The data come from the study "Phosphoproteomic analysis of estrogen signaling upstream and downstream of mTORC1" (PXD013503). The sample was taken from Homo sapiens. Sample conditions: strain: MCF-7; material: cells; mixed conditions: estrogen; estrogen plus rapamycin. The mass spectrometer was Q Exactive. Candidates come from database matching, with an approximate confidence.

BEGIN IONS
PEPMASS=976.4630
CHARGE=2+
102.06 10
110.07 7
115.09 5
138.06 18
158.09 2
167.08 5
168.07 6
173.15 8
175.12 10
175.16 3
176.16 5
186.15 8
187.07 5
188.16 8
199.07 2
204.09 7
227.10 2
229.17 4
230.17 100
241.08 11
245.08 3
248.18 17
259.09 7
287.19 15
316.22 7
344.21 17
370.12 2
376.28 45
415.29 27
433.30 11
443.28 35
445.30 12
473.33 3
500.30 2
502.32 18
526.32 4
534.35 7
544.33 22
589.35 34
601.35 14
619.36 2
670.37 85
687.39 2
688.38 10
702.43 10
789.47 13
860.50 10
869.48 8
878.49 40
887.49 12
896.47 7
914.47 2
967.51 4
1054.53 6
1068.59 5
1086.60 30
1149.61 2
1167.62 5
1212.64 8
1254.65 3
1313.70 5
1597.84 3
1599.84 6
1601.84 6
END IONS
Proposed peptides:
- [+229.1629]-GGVTGS[+79.9663]PEASISGS[+79.9663]K[+229.1629] 0.99
Calculated monoisotopic mass: 1950.9106 Da
Explained intensity: 66%
Protein match: Neuroblast differentiation-associated protein AHNAK (AHNAK, Q09666)
Observed mass: 1950.911 Da
Residues whose order the peaks leave open: S6-S14
Peak annotations:
cleaved tag: 230.17
b(6)-H3PO4: 670.37
y(1): 376.28
b(3): 443.28
y(4)-H3PO4: 589.35
y(9)-H3PO4: 1086.60
a(3): 415.29
b(4): 544.33
y(3)-H3PO4: 502.32
b(2): 344.21
b(1): 287.19
b(5): 601.35
y(6)-H3PO4: 789.47
y(2)-H3PO4: 445.30
y(7)-H3PO4: 860.50
imm. E: 102.06
y(5)-H3PO4: 702.43
b(8)-H3PO4: 896.47
a(2): 316.22
b(10)-H3PO4: 1054.53
b(11)-H3PO4: 1167.62
b(9)-H3PO4: 967.51
b(4)-H2O: 526.32
b(12)-H3PO4: 1254.65
internal PE: 227.10